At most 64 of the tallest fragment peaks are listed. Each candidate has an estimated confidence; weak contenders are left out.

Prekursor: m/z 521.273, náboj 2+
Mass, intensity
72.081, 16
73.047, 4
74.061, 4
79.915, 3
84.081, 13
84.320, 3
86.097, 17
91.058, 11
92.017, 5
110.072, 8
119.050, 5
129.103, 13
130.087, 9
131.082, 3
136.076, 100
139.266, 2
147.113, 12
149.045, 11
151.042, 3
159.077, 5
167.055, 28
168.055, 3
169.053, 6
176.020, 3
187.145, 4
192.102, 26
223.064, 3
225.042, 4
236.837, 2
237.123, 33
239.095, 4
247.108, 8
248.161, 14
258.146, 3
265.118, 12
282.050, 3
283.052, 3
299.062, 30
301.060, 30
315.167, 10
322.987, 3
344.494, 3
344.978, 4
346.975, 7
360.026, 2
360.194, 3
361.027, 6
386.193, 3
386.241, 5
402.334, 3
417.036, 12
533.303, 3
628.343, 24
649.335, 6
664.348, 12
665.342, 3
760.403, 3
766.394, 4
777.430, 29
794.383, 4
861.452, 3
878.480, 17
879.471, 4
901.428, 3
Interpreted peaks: [(74.061, "imm T"), (84.081, "imm K-NH3"), (86.097, "imm L/I"), (129.103, "y(1)-H2O"), (130.087, "y(1)-NH3"), (136.076, "imm Y"), (147.113, "y(1)"), (237.123, "a(2)"), (247.108, "b(2)-H2O"), (248.161, "y(2)"), (258.146, "y(4)-H2O++"), (265.118, "b(2)"), (360.194, "b(3)-H2O"), (533.303, "y(4)"), (664.348, "y(5)"), (665.342, "b(5)"), (760.403, "y(6)-NH3"), (766.394, "a(6)"), (777.430, "y(6)"), (794.383, "b(6)"), (861.452, "y(7)-NH3"), (878.480, "y(7)")]
Candidate sequences:
1. YTLMRETK - 0.99
Bonds covered: 7 of 7
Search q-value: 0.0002
Protein: Uncharacterized protein (LtaPh_3427800, A0A640KTJ7)
Position in protein: 80-87
Protein's organism: Leishmania tarentolae
Order taken from the database: none

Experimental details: The study's record names Leishmania tarentolae and Trypanosoma cruzi cruzi. Protease used: trypsin. Acquisition was done on Q Exactive.